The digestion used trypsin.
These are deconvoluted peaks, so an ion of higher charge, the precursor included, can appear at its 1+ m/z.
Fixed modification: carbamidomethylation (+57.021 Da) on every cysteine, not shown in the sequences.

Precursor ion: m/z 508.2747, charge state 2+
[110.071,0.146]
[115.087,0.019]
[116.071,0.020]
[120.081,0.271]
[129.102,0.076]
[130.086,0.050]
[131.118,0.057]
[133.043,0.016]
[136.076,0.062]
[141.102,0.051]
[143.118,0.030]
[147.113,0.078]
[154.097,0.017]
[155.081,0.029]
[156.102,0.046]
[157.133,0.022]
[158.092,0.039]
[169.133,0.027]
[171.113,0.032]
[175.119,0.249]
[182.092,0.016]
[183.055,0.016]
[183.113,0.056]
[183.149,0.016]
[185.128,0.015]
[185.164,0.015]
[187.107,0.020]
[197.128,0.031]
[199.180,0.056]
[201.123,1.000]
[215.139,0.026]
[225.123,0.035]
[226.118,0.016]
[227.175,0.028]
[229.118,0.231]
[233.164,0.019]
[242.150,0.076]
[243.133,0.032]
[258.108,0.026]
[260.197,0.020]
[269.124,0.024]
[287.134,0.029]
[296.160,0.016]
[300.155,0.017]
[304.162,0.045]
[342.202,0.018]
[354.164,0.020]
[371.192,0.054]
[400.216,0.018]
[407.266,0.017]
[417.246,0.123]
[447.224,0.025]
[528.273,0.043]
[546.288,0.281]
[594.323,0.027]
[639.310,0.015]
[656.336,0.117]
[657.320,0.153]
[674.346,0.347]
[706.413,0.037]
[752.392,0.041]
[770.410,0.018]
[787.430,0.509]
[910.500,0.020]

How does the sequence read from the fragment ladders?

In neutral form, the 2+ precursor at m/z 508.2747 has a mass of 1014.535 Da.

The y series is read from the C-terminus and starts from water plus a proton (19.018):
y1 175.119: +156.101 = R
y2 304.162: +129.043 = E
y3 417.246: +113.084 = L/I
y4 546.288: +129.042 = E
y5 674.346: +128.058 = Q
y6 787.430: +113.084 = L/I
Beyond the last y ion, up to the whole peptide (MH+): 228.11 = a gap that fits D + L/I, or E + V, or M + P (order open)

b ions, from the N-terminus, starting at a proton (1.007):
b2 229.118: +228.111 = a gap that fits D + L/I, or E + V, or M + P (order open)
b3 342.202: +113.084 = L/I

Combined: <gap 228.111>LQELER. These steps give only the mass of each gap. Mass does not tell L from I, so L stands for either.

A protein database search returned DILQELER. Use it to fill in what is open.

- DI: calculated 228.111, observed 228.111
Peptide mass: 1014.535 Da (calculated).

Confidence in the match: 99%
Identified fragments: [(158.092, "y1-NH3"), (175.119, "y1"), (199.180, "int IL-CO"), (201.123, "a2"), (215.139, "int EL-CO"), (225.123, "int EL-H2O"), (227.175, "int IL"), (229.118, "b2"), (242.150, "int LQ"), (243.133, "int EL"), (258.108, "int QE"), (287.134, "y2-NH3"), (304.162, "y2"), (342.202, "b3"), (371.192, "int LQE"), (400.216, "y3-NH3"), (417.246, "y3"), (528.273, "y4-H2O"), (546.288, "y4"), (656.336, "y5-H2O"), (657.320, "y5-NH3"), (674.346, "y5"), (770.410, "y6-NH3"), (787.430, "y6")]